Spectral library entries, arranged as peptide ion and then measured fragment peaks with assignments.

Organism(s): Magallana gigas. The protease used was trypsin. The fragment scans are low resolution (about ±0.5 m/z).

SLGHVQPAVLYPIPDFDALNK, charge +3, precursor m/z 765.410
m/z=445.57 height=8; m/z=460.45 height=12 ann=y8²⁺; m/z=472.53 height=13; m/z=501.95 height=35 ann=b10²⁺
m/z=517.60 height=6; m/z=526.64 height=9; m/z=533.88 height=12; m/z=565.47 height=44 ann=y10²⁺
m/z=569.53 height=12; m/z=574.53 height=17 ann=b11-H2O²⁺; m/z=583.55 height=100 ann=b11²⁺; m/z=584.34 height=9
m/z=622.57 height=6; m/z=632.10 height=14 ann=b12²⁺; m/z=646.84 height=18 ann=y11²⁺; m/z=647.58 height=18
m/z=676.52 height=18; m/z=677.42 height=18; m/z=678.53 height=19; m/z=679.57 height=11
m/z=688.61 height=37 ann=b13²⁺; m/z=703.74 height=7; m/z=730.62 height=11; m/z=739.24 height=7
m/z=744.24 height=7; m/z=745.75 height=7; m/z=747.58 height=12; m/z=748.46 height=9
m/z=751.52 height=8; m/z=752.70 height=15; m/z=753.48 height=14; m/z=754.26 height=12
m/z=756.19 height=20; m/z=756.91 height=7; m/z=790.47 height=7 ann=b8; m/z=809.09 height=42
m/z=830.99 height=9; m/z=839.11 height=10; m/z=862.56 height=6; m/z=868.85 height=7
m/z=889.50 height=14 ann=b9; m/z=903.53 height=10; m/z=904.84 height=6; m/z=912.65 height=17
m/z=919.44 height=78 ann=y8; m/z=920.49 height=46 ann=y8 13C; m/z=921.53 height=9; m/z=944.44 height=12
m/z=945.60 height=7; m/z=969.57 height=7; m/z=1001.46 height=13; m/z=1002.57 height=26 ann=b10
m/z=1003.57 height=12 ann=b10 13C; m/z=1010.57 height=7; m/z=1017.63 height=7 ann=b19²⁺; m/z=1025.86 height=10
m/z=1026.57 height=9; m/z=1074.24 height=7; m/z=1075.26 height=9; m/z=1129.60 height=82 ann=y10
m/z=1130.59 height=46 ann=y10 13C; m/z=1131.64 height=10; m/z=1165.63 height=32 ann=b11; m/z=1166.71 height=21 ann=b11 13C
Confidence: 99%

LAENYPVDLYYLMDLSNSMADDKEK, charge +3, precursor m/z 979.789
m/z=411.21 height=1; m/z=546.23 height=3; m/z=563.35 height=2; m/z=571.11 height=1
m/z=574.22 height=3 ann=b5-NH3; m/z=591.23 height=4 ann=b5; m/z=603.39 height=4; m/z=604.39 height=1
m/z=745.46 height=1; m/z=770.94 height=1; m/z=783.36 height=10 ann=y20³⁺; m/z=784.75 height=1
m/z=789.45 height=4; m/z=790.43 height=3; m/z=803.17 height=8; m/z=803.98 height=2
m/z=813.32 height=1; m/z=814.13 height=2; m/z=837.58 height=2; m/z=880.20 height=1
m/z=887.20 height=26; m/z=888.08 height=7; m/z=898.88 height=1; m/z=899.89 height=1
m/z=902.43 height=2 ann=b8; m/z=917.88 height=2; m/z=918.65 height=1; m/z=922.84 height=11
m/z=923.55 height=3 ann=y8; m/z=936.93 height=2; m/z=944.78 height=1; m/z=962.31 height=8 ann=y16²⁺
m/z=963.05 height=2; m/z=968.39 height=1; m/z=971.03 height=2; m/z=1001.59 height=2
m/z=1002.70 height=1; m/z=1018.74 height=3 ann=y17²⁺; m/z=1076.16 height=6 ann=y18²⁺; m/z=1077.03 height=2
m/z=1124.89 height=2; m/z=1125.83 height=3 ann=y19²⁺; m/z=1140.64 height=1; m/z=1164.86 height=2
m/z=1165.75 height=3; m/z=1166.74 height=1; m/z=1170.54 height=2; m/z=1174.28 height=100 ann=y20²⁺
m/z=1175.07 height=32; m/z=1186.27 height=1; m/z=1255.80 height=12 ann=y21²⁺; m/z=1256.53 height=4
m/z=1257.21 height=2; m/z=1312.96 height=11 ann=y22²⁺; m/z=1313.72 height=3; m/z=1368.43 height=4
m/z=1369.16 height=2; m/z=1377.39 height=5 ann=y23²⁺; m/z=1378.08 height=3; m/z=1384.16 height=1
m/z=1412.82 height=2; m/z=1604.87 height=2; m/z=1605.92 height=4; m/z=1970.61 height=3
Confidence: 99%